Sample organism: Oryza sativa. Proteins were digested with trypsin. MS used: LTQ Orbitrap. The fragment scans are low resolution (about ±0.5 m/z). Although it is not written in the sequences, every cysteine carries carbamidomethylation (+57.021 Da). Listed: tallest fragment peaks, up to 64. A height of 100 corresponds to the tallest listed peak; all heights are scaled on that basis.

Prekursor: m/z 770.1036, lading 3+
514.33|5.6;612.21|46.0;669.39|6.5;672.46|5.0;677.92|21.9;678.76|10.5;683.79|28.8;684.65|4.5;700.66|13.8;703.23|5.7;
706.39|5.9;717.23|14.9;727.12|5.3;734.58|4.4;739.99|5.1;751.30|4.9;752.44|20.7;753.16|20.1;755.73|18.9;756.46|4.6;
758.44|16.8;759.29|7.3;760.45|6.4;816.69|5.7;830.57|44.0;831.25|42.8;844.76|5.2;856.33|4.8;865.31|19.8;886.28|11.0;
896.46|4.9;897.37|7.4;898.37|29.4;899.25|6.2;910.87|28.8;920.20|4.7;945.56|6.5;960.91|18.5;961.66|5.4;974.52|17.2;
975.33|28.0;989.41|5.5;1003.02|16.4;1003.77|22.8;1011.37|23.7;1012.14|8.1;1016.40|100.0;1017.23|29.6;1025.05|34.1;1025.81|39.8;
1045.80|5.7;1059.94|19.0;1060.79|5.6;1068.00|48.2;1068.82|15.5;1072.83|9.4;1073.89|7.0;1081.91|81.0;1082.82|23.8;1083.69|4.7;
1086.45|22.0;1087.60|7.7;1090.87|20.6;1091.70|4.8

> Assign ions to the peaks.
989.41 (y(8)); 1086.45 (y(9)); 755.73 (y(13)^2+); 898.37 (y(16)^2+); 514.33 (b(4)); 856.33 (b(8)); 612.21 (b(11)^2+); 717.23 (b(13)^2+); 830.57 (b(15)^2+); 910.87 (b(16)^2+); 974.52 (b(17)^2+); 1081.91 (b(19)^2+); 1072.83 (b(19)-18^2+); 1025.05 (b(18)^2+ or y(18)^2+); 1087.60 (y(9) 13C)

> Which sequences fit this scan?
- IFPRPTSGPLRPIVQCQTLK [99%]

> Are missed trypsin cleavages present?
None were missed.

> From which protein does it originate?
60S ribosomal protein L13 (Os03g0576700, A3AJT4), residues 45 to 64; the same sequence is also encoded elsewhere (other genes: 2).